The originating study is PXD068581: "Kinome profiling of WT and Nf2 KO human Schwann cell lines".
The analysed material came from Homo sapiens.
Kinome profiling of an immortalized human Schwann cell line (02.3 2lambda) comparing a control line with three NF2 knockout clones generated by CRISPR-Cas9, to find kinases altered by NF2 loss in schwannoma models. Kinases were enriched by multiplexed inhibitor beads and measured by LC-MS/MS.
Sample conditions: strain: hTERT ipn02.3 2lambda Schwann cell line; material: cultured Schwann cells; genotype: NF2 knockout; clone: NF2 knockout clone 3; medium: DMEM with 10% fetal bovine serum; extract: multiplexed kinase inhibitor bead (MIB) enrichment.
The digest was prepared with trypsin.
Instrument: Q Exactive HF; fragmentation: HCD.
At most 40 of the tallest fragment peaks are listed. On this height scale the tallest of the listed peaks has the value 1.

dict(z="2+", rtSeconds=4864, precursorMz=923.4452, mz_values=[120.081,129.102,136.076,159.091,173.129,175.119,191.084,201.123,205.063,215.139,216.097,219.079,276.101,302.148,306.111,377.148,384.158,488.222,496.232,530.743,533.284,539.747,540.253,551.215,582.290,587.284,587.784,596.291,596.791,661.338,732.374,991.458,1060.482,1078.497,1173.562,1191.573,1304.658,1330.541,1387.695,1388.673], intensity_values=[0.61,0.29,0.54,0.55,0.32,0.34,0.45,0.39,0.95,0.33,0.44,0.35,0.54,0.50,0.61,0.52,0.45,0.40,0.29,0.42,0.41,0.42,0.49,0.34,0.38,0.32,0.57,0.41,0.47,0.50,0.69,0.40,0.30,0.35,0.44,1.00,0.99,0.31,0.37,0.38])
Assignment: IGPQHQAGSDSLLTGM[Oxidation]AF
Confidence in the match: strong
Mods: oxidation on M16 | Chemical formula: C79H124N22O27S | Calculated monoisotopic mass: 1844.8727 Da | Precursor mass error: +1.7 ppm | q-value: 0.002 | Source protein: CCR4-NOT transcription complex subunit 7 (CNOT7, Q9UIV1) | Position in protein: 221-238 | Taxon: Homo sapiens | Termini: one end was not made by the enzyme
What each peak is:
384.158: y3
533.284: b5
661.338: b6
732.374: b7
991.458: b10
496.232: b10(2+)
1078.497: b11
539.747: b11(2+)
1191.573: b12
596.291: b12(2+)
1304.658: b13
1060.482: b11-H2O
530.743: b11-H2O(2+)
1173.562: b12-H2O
587.284: b12-H2O(2+)
587.784: b12-NH3(2+)
1387.695: b14-H2O
1388.673: b14-NH3
173.129: int. SL-CO
191.084: int. M[Oxidation]A-CO
201.123: int. SL
205.063: int. GM[Oxidation]
215.139: int. LT
216.097: int. AGS
219.079: int. M[Oxidation]A
276.101: int. GM[Oxidation]A
306.111: int. TGM[Oxidation]
377.148: int. TGM[Oxidation]A
120.081: immonium F
540.253: b11(2+) 13C
596.791: b12(2+) 13C